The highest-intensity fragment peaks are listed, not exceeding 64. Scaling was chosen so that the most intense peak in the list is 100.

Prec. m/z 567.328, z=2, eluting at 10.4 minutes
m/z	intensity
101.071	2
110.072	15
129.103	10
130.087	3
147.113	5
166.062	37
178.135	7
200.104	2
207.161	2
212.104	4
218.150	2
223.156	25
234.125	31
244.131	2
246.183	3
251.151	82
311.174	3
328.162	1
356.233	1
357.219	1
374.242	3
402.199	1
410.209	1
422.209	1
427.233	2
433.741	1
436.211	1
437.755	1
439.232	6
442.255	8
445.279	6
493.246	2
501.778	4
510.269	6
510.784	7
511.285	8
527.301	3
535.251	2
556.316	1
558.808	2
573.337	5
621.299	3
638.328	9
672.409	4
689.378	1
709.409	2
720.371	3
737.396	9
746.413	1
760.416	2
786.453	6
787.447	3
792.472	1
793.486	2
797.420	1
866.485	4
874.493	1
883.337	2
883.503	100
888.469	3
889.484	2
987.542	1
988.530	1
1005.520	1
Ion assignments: 147.11 = y1 +K; 246.18 = y2 +V; 374.24 = y3 +Q; 445.28 = y4 +A; 573.34 = y5 +Q; 672.41 = y6 +V; 786.45 = y7 +N; 883.50 = y8 +P; 442.26 = y8^2+; 510.78 = y9^2+ +H; 251.15 = b2 +LH; 689.38 = b6; 760.42 = b7 +A; 888.47 = b8 +Q; 987.54 = b9 +V; 129.10 = y1-H2O; 130.09 = y1-NH3; 356.23 = y3-H2O; 357.22 = y3-NH3; 556.32 = y5-NH3; 866.49 = y8-NH3; 433.74 = y8-NH3^2+; 223.16 = a2; 558.81 = precursor-NH3^2+; 200.10 = internal-QA; 212.10 = internal-PN; 311.17 = internal-PNV; 328.16 = internal-QAQ; 427.23 = internal-VQAQ; 439.23 = internal-PNVQ; 510.27 = internal-PNVQA; 638.33 = internal-PNVQAQ; 101.07 = Q immonium; 110.07 = H immonium; 511.29 = y9^2+ isotope
Best match: LHPNVQAQVK
Probability: 0.99
Modified residues: none; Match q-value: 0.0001; Protein: Large ribosomal subunit protein bL9 (rplI, A0A1M6D412); Location: 133-142; Neutral mass: 1132.641 Da

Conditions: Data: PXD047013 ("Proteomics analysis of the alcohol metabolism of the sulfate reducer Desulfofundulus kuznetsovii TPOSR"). Organism of origin: Desulfofundulus sp. TPOSR. Sample details: strain: TPOSR (DSM 110707); genome: GCF_011393055.1; material: cells; treatment: lactate (20 mM) as electron donor; time: mid-exponential phase. The sample was digested using trypsin. Acquisition: HCD on Orbitrap Exploris 480.